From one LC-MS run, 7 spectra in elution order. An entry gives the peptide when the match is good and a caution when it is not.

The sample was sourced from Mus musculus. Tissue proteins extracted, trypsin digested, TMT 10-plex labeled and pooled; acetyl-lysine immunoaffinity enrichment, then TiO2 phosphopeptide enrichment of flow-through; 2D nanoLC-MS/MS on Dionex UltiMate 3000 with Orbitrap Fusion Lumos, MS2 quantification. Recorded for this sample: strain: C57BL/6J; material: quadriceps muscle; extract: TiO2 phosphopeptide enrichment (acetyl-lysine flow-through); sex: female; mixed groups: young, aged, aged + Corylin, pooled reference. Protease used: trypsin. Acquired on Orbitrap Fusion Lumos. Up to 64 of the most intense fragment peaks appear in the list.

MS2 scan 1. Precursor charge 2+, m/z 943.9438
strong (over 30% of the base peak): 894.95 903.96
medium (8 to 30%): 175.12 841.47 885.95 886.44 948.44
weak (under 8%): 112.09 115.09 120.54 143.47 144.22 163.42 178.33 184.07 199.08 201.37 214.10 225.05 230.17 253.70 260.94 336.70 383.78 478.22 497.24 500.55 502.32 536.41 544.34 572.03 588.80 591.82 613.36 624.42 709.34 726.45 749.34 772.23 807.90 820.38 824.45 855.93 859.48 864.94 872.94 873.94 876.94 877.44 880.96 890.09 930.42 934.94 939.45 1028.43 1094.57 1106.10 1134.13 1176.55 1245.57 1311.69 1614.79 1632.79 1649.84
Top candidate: [+229.1629]-ASRS[+79.9663]LDGAAAAESTDR, 98%
Intensity explained: 57% | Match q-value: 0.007 | From protein: Protein 4.1 (Epb41, P48193) | Species: Mus musculus
Fragment annotation:
112.09 → immonium R-NH3
175.12 → y1
230.17 → intact tag
478.22 → y4
544.34 → b3
591.82 → b11-H3PO4++
613.36 → b4-H3PO4
726.45 → b5-H3PO4
749.34 → y7
807.90 → b15-H3PO4++
820.38 → y8
841.47 → b6-H3PO4
894.95 → precursor-H3PO4++
930.42 → y10-H2O
934.94 → precursor-H2O++
939.45 → b6
948.44 → y10
1176.55 → y12
1245.57 → y13-H3PO4
1311.69 → b12-H3PO4
1614.79 → b15-H3PO4

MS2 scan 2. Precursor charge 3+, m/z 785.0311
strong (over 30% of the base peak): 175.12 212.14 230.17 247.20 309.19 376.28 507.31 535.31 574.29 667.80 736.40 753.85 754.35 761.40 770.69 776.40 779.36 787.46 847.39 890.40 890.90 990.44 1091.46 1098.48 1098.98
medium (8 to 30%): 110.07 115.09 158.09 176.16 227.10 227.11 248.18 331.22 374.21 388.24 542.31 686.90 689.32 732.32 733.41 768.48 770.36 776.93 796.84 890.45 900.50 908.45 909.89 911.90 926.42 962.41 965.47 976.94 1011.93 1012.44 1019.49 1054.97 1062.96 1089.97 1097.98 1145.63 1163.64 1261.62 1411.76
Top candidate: [+229.1629]-TGFPEEESREDGTDAEQAR, 99%
Intensity explained: 51% | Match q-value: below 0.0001 | From protein: Transport and Golgi organization protein 1 homolog (Mia3, Q8BI84) | Species: Mus musculus
Fragment annotation:
158.09 → y1-NH3
175.12 → y1
227.10 → internal-PE
230.17 → intact tag
331.22 → b1
374.21 → y3
388.24 → b2
507.31 → a3
535.31 → b3
574.29 → y5
667.80 → y12++
689.32 → y6
732.32 → y13++
733.41 → a5
753.85 → b11++
754.35 → b11++ M+1
761.40 → b5
779.36 → precursor-NH3+++
796.84 → y14++
847.39 → y8
890.40 → b14++
890.45 → b6
909.89 → y16++
962.41 → y9
990.44 → b16++
1011.93 → y18++
1012.44 → y18++ M+1
1019.49 → b7
1091.46 → y10

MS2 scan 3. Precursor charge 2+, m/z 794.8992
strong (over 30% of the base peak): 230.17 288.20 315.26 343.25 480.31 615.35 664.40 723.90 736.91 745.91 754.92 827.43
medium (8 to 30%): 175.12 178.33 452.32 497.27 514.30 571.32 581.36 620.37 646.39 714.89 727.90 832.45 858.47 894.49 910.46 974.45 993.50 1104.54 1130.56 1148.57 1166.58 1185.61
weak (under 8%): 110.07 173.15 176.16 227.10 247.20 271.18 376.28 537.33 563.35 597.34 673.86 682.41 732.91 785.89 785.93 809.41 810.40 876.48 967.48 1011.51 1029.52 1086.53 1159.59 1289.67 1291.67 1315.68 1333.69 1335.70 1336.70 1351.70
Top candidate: [+229.1629]-IHTT[+79.9663]PDTPEIR, 99%
Intensity explained: 58% | From protein: Nebulin (Neb, A0A571BF58) | Species: Mus musculus
Fragment annotation:
110.07 → immonium H
175.12 → y1
227.10 → internal-PE
230.17 → intact tag
271.18 → y2-NH3
288.20 → y2
315.26 → a1
343.25 → b1
452.32 → a2
480.31 → b2
497.27 → y4-NH3
514.30 → y4
563.35 → b3-H2O
581.36 → b3
597.34 → y5-H2O
615.35 → y5
664.40 → b4-H3PO4
745.91 → precursor-H3PO4++
785.89 → precursor-H2O++
809.41 → y7-H2O
810.40 → y7-NH3
827.43 → y7
876.48 → b6-H3PO4
910.46 → y8-H3PO4
974.45 → b6
1011.51 → y9-H3PO4
1148.57 → y10-H3PO4

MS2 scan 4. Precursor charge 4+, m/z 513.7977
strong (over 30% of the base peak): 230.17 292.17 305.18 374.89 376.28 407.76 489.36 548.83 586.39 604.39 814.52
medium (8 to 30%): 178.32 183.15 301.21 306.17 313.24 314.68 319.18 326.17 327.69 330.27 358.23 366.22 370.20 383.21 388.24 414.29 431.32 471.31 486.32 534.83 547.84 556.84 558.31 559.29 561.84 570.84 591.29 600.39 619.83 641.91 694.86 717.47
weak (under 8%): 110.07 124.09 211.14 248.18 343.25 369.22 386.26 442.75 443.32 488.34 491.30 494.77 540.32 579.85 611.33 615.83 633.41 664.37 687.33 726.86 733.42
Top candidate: [+229.1629]-ASTS[+79.9663]PQK[+229.1629]PLDLK[+229.1629], 80% or [+229.1629]-AST[+79.9663]SPQK[+229.1629]PLDLK[+229.1629], 15%
These differ only in where the modification sits.
From protein: Nuclear receptor corepressor 2 (Ncor2, Q9WU42) | Species: Mus musculus
Fragment annotation (first sequence):
230.17 → intact tag
301.21 → b1
326.17 → internal-PLD
376.28 → y1
388.24 → b2
407.76 → y5++
489.36 → y2
558.31 → b4-H3PO4
570.84 → b7-H3PO4++
586.39 → y6++
604.39 → y3
619.83 → b7++
641.91 → y7-NH3++
717.47 → y4
733.42 → b10-H3PO4++
814.52 → y5

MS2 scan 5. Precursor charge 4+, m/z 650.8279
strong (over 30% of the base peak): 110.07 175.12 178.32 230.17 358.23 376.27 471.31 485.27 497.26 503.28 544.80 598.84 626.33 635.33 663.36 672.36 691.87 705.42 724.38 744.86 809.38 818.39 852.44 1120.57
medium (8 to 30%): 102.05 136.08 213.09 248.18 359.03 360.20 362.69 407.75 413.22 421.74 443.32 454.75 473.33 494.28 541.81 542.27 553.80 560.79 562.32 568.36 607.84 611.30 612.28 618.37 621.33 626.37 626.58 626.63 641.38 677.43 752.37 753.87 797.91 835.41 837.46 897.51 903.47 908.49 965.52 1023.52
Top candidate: [+229.1629]-QPLHHYTYLPDALS[+79.9663]LEHTR, 98%
Intensity explained: 47% | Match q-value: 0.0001 | From protein: Nebulin (Neb, A0A571BF58) | Species: Mus musculus
Fragment annotation:
102.05 → immonium E
110.07 → immonium H
136.08 → immonium Y
175.12 → y1
213.09 → internal-PD
230.17 → intact tag
358.23 → b1
362.69 → y6-H3PO4++
413.22 → y3
421.74 → b5++
454.75 → y8-H3PO4++
503.28 → b6++
542.27 → y4
544.80 → b7-H2O++
553.80 → b7++
560.79 → y10-H3PO4++
568.36 → b3
626.33 → precursor-H3PO4++++
626.58 → precursor-H3PO4++++ M+1
635.33 → b8++
677.43 → a4
691.87 → b9++
705.42 → b4
724.38 → y6-H3PO4
797.91 → b11++
837.46 → y7-H3PO4
908.49 → y8-H3PO4
1023.52 → y9-H3PO4
1120.57 → y10-H3PO4

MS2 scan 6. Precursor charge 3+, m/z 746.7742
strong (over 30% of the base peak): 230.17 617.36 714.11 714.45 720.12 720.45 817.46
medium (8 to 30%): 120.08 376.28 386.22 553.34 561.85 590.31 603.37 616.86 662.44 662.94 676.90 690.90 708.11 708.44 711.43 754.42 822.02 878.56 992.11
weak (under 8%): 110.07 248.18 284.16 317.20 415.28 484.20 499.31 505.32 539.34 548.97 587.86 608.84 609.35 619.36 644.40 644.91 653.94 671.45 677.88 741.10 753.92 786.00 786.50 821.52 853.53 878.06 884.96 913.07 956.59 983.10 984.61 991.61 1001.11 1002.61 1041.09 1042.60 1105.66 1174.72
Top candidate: [+229.1629]-SS[+79.9663]IAGLLLK[+229.1629]PTNEK[+229.1629], 95%
Intensity explained: 34% | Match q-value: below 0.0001 | From protein: Plectin (Plec, Q9QXS1) | Species: Mus musculus
Fragment annotation:
230.17 → intact tag
317.20 → b1
376.28 → y1
386.22 → b2-H3PO4
484.20 → b2
499.31 → b3-H3PO4
505.32 → y2
587.86 → y6++
619.36 → y3
644.40 → y7++
644.91 → y7++ M+1
662.44 → b9-H3PO4++
662.94 → b9-H3PO4++ M+1
711.43 → b9++
714.11 → precursor-H3PO4+++
741.10 → precursor-NH3+++
786.00 → y10++
786.50 → y10++ M+1
817.46 → y5
821.52 → y11++
822.02 → y11++ M+1
853.53 → b7-H3PO4
878.06 → y12++
878.56 → y12++ M+1
1174.72 → y6

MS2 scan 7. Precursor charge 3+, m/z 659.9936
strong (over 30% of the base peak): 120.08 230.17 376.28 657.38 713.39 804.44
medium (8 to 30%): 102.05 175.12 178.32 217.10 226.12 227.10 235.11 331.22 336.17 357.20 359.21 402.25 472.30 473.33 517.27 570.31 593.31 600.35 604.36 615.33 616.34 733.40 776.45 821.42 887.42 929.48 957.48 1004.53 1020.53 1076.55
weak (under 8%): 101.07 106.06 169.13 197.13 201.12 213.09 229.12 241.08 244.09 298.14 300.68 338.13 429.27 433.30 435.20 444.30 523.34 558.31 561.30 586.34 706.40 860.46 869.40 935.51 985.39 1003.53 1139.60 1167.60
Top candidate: [+229.1629]-EIQGFFS[+79.9663]FPVDNLR, 99%
Intensity explained: 63% | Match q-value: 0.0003 | From protein: Phosphoribosyl pyrophosphate synthase-associated protein 1 (Prpsap1, Q9D0M1) | Species: Mus musculus
Fragment annotation:
101.07 → immonium Q
102.05 → immonium E
120.08 → immonium F
169.13 → internal-PV-CO
175.12 → y1
197.13 → internal-PV
230.17 → intact tag
331.22 → a1
357.20 → y6++
359.21 → b1
402.25 → y3
444.30 → a2
472.30 → b2
517.27 → y4
600.35 → b3
616.34 → y5
657.38 → b4
713.39 → y6
776.45 → a5
804.44 → b5
860.46 → y7
929.48 → y8-H3PO4
1020.53 → b7-H3PO4
1076.55 → y9-H3PO4
1167.60 → b8-H3PO4